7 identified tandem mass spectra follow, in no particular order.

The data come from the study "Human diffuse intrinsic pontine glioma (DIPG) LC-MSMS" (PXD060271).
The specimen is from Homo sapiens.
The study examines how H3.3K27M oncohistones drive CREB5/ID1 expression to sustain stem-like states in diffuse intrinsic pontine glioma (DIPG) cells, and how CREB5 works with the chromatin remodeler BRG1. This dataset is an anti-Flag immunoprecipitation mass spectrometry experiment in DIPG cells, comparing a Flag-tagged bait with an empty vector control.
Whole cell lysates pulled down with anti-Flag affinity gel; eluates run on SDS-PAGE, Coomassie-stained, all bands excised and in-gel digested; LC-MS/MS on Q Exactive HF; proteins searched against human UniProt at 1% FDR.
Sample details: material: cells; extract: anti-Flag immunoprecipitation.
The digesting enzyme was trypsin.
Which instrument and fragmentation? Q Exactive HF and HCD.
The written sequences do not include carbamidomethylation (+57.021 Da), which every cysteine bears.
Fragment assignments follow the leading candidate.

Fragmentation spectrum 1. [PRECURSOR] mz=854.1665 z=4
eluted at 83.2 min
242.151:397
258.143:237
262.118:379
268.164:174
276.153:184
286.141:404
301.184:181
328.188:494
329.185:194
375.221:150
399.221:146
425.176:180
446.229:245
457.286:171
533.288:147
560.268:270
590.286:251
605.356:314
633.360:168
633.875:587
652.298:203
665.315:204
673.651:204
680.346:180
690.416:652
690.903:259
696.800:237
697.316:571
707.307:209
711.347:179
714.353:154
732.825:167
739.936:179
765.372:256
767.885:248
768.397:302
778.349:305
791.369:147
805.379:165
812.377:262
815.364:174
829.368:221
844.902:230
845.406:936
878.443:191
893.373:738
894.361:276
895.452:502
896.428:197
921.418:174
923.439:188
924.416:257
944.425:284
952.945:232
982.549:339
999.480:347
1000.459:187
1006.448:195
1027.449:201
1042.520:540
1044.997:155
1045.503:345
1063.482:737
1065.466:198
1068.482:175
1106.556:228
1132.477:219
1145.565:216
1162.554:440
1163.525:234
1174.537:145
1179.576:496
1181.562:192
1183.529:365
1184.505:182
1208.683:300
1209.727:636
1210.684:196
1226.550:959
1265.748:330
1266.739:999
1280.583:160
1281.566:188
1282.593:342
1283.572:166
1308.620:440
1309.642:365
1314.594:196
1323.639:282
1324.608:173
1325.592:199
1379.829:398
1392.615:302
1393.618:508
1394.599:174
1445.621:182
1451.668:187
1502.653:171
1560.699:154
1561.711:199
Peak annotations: 242.151 (b2); 446.229 (y4); 560.268 (y5); 707.307 (y6); 714.353 (y7-CH4SO); 778.349 (y7); 815.364 (b7); 829.368 (y8-CH4SO); 893.373 (y8); 895.452 (b16++); 944.425 (b8); 999.480 (y10-CH4SO); 1000.459 (b18-H2O++); 1006.448 (y9); 1044.997 (b19++); 1045.503 (b19++ isotope); 1063.482 (y10); 1226.550 (y11); 1309.642 (b24-H2O++); 1325.592 (y12)
Ranked matches:
#1 LQEESDLELAKETFGVNNAVYGIDAM[+15.9949]NPSSR	probable, 90%
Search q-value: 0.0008 | Taxon: Homo sapiens

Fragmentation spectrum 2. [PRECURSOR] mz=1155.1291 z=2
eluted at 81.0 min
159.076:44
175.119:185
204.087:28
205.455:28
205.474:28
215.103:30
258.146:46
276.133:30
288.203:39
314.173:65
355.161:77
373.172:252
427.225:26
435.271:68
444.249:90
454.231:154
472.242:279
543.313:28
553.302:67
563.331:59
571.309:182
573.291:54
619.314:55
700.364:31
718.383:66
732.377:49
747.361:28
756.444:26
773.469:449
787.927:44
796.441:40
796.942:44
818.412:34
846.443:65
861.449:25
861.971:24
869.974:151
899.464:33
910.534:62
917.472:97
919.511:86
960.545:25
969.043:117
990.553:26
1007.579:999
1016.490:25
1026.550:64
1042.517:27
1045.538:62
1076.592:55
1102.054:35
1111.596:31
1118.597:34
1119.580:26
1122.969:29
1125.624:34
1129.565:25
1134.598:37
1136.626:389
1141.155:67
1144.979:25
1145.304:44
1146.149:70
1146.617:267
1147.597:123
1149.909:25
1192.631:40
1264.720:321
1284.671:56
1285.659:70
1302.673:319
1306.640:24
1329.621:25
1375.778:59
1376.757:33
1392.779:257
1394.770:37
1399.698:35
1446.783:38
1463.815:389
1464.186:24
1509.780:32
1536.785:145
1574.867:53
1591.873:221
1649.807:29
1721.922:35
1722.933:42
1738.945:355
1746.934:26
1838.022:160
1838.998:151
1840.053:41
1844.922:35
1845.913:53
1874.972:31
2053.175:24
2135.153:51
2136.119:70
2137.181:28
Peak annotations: 159.076 (b2); 175.119 (y1); 215.103 (VD internal); 258.146 (b3); 276.133 (FQ internal); 288.203 (y2); 314.173 (VDV internal); 355.161 (b4-H2O); 373.172 (b4); 435.271 (y3); 444.249 (a5); 454.231 (b5-H2O); 472.242 (b5); 543.313 (a6); 553.302 (b6-H2O); 563.331 (y4); 571.309 (b6); 700.364 (b13++); 718.383 (b7); 756.444 (y6-NH3); 773.469 (y6); 787.927 (y13-NH3++); 796.441 (y13++); 796.942 (y13++ isotope); 846.443 (b8); 869.974 (y14++); 899.464 (b9-H2O); 910.534 (y7); 917.472 (b9); 919.511 (y15++); 969.043 (y16++); 990.553 (y8-NH3); 1007.579 (y8); 1026.550 (y17++); 1045.538 (b10); 1136.626 (y9); 1146.617 (precursor-NH3++); 1264.720 (y10); 1284.671 (b12-H2O); 1302.673 (b12); 1392.779 (y11); 1446.783 (y12-NH3); 1463.815 (y12); 1536.785 (b14); 1591.873 (y13); 1721.922 (y14-NH3); 1722.933 (y14-NH3 isotope); 1738.945 (y14); 1746.934 (b16); 1838.022 (y15); 1874.972 (b17); 2135.153 (b19)
Ranked matches:
#1 SAVDVVFQAQKEPHPLQFLR	confident, 99%
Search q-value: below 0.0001 | Taxon: Homo sapiens

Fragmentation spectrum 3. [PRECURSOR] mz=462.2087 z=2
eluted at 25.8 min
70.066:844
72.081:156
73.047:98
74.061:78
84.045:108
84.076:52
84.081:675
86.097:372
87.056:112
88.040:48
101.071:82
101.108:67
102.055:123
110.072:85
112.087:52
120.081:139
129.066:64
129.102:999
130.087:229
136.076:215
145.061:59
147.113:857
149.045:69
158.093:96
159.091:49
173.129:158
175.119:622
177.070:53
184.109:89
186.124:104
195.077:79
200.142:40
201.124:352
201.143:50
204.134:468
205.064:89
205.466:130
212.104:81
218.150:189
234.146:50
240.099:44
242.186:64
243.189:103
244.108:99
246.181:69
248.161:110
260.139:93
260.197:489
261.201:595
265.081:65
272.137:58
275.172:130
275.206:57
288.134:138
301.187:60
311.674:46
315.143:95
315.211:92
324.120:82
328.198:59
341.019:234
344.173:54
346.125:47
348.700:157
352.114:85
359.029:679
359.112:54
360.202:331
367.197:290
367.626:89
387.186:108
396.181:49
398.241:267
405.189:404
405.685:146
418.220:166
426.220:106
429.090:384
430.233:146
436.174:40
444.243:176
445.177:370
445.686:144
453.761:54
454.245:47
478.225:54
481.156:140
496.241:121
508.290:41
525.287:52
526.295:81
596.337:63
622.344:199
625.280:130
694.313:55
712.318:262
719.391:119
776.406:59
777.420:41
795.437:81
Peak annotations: 70.066 (imm. P); 84.045 (imm. E-H2O); 84.081 (imm. K-NH3); 87.056 (a1); 101.108 (imm. K); 102.055 (imm. E); 129.102 (y1-H2O); 130.087 (y1-NH3); 136.076 (imm. Y); 147.113 (y1); 184.109 (a2); 186.124 (y2-H2O); 195.077 (b2-NH3); 204.134 (y2); 212.104 (b2); 346.125 (SEE internal); 367.197 (y3); 396.181 (y7-H2O++); 405.189 (y7++); 478.225 (y4-H2O); 496.241 (y4); 625.280 (y5); 694.313 (y6-H2O); 712.318 (y6)
Ranked matches:
#1 NPSEEYGK	confident, 99%
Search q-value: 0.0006 | Taxon: Homo sapiens

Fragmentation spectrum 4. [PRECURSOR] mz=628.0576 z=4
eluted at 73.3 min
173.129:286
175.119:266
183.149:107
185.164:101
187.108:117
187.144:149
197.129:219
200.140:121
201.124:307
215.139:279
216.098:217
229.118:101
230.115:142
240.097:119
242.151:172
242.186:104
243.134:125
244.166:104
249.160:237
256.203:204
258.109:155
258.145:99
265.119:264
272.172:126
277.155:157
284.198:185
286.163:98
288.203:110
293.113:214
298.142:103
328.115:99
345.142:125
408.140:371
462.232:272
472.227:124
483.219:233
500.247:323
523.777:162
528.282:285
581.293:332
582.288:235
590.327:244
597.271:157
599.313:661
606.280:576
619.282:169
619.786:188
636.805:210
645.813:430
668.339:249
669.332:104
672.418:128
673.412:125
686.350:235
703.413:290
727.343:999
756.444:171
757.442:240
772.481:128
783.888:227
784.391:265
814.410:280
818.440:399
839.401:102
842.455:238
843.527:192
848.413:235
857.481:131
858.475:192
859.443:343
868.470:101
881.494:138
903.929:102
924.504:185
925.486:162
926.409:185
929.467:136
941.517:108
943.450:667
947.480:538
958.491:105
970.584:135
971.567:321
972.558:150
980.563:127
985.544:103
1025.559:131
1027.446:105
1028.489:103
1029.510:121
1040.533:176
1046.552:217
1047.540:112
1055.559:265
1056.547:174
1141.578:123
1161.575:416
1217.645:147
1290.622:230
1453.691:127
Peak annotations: 187.108 (VS internal); 201.124 (VE-CO internal); 215.139 (EI-CO internal); 216.098 (SQ internal); 229.118 (VE internal); 230.115 (QE-CO internal); 240.097 (QE-H2O internal); 242.186 (LK internal); 243.134 (EI internal); 249.160 (IY-CO internal); 258.109 (QE internal); 265.119 (YE-CO internal); 277.155 (IY internal); 293.113 (YE internal); 345.142 (SQE internal); 408.140 (YED internal); 462.232 (y4); 472.227 (b8++); 483.219 (b4-NH3); 500.247 (b4); 523.777 (y9++); 581.293 (y10++); 582.288 (b5-NH3); 590.327 (y5); 599.313 (b5); 636.805 (y11-H2O++); 645.813 (y11++); 668.339 (b6-H2O); 686.350 (b6); 703.413 (y6); 727.343 (y12++); 783.888 (y13++); 784.391 (y13++ isotope); 814.410 (b7); 818.440 (y7); 839.401 (y14-H2O++); 848.413 (y14++); 903.929 (y15-NH3++); 929.467 (y8-H2O); 943.450 (b8); 947.480 (y8); 1046.552 (y9); 1056.547 (b9); 1161.575 (y10); 1290.622 (y11); 1453.691 (y12)
Ranked matches:
#1 KQENVSQEIYEDVEDLKNNSK	confident, 99%
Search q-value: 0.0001 | Taxon: Homo sapiens

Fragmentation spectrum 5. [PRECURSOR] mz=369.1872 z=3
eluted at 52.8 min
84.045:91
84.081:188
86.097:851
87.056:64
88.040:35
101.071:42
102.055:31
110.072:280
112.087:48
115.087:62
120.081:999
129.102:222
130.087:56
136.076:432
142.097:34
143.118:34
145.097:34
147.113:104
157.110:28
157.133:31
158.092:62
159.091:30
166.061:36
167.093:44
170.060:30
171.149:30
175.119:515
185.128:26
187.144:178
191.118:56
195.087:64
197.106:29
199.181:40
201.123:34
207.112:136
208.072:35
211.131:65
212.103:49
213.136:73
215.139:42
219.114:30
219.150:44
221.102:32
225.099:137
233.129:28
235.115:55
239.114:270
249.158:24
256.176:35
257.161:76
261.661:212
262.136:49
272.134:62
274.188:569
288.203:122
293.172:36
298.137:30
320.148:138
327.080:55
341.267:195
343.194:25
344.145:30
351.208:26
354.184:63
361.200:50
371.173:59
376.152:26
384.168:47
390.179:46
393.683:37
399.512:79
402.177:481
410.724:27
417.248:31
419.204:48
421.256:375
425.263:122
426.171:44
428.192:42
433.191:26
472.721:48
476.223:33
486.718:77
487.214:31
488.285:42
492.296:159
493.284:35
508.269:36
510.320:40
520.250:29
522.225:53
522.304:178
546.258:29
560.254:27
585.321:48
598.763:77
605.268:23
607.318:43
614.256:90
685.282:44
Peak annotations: 88.040 (imm. D); 110.072 (imm. H); 112.087 (imm. R-NH3); 120.081 (imm. F); 136.076 (imm. Y); 157.110 (y1-H2O); 158.092 (y1-NH3); 175.119 (y1); 191.118 (AF-CO internal); 211.131 (y3++); 219.114 (AF internal); 221.102 (b2-H2O); 239.114 (b2); 256.176 (y2-H2O); 257.161 (y2-NH3); 274.188 (y2); 376.152 (YPD internal); 384.168 (b3-H2O); 402.177 (b3); 421.256 (y3); 492.296 (y4); 607.318 (y5); 614.256 (b5)
Ranked matches:
#1 THYPDAFVR	confident, 99%
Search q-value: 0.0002

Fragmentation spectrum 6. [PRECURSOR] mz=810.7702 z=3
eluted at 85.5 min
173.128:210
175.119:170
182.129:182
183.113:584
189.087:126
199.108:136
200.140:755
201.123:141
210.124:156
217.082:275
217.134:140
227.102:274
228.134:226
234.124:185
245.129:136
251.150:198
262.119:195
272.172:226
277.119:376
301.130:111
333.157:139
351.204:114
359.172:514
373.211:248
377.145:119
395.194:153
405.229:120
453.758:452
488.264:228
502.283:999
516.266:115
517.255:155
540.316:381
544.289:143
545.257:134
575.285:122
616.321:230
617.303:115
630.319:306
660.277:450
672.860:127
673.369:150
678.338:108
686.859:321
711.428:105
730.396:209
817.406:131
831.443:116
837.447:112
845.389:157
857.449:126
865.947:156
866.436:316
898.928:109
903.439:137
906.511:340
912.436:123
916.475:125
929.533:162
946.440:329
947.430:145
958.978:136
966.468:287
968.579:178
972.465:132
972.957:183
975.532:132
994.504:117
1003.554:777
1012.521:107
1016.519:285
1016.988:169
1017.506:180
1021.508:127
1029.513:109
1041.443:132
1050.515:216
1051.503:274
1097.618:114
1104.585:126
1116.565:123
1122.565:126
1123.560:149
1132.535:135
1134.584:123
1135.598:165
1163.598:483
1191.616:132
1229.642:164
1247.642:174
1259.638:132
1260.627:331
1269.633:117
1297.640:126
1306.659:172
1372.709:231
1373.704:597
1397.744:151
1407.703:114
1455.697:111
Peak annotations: 173.128 (a2); 183.113 (b2-H2O); 200.140 (y2-H2O); 201.123 (b2); 395.194 (PAPE internal); 405.229 (y8++); 453.758 (y9++); 502.283 (y10++); 540.316 (y5); 575.285 (b6-H2O); 817.406 (b8-H2O); 906.511 (y9); 916.475 (b9-H2O); 1003.554 (y10); 1229.642 (y12); 1397.744 (y14)
Ranked matches:
#1 TVSFSAIEVVPAPEPPPATPPQAK	probable, 90%
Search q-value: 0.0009 | Taxon: Homo sapiens

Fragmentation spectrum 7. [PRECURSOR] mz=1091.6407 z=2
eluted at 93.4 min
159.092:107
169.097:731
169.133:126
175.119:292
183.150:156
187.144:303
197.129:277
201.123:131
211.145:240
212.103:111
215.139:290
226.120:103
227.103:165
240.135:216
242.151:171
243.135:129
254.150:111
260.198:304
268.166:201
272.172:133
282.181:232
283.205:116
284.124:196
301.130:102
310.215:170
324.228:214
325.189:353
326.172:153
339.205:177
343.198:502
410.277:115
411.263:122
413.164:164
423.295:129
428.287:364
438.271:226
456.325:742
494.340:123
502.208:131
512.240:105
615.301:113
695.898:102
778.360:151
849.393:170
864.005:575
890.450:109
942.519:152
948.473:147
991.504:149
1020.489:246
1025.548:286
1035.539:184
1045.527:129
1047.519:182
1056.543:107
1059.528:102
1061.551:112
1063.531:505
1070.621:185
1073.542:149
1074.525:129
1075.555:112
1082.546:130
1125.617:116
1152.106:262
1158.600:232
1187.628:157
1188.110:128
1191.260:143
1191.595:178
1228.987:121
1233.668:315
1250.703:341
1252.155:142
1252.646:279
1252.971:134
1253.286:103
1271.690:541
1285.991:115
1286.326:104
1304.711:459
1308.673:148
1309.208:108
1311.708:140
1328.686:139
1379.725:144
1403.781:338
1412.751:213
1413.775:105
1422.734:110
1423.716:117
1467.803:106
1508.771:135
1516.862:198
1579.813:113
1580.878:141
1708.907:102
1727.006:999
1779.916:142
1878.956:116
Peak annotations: 187.144 (a2); 197.129 (b2-H2O); 215.139 (b2); 242.151 (LAG internal); 260.198 (y2); 268.166 (b3-H2O); 310.215 (IPV internal); 324.228 (LPL internal); 325.189 (b4-H2O); 339.205 (AGLP internal); 343.198 (b4); 423.295 (PLLV internal); 438.271 (b5-H2O); 864.005 (y15++); 942.519 (y8); 1070.621 (y9); 1233.668 (y10); 1304.711 (y11); 1403.781 (y12); 1467.803 (b14-NH3); 1516.862 (y13); 1727.006 (y15)
Ranked matches:
#1 TLAGLPLLVAYKEDEIPVLK	confident, 99%
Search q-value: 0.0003 | Taxon: Homo sapiens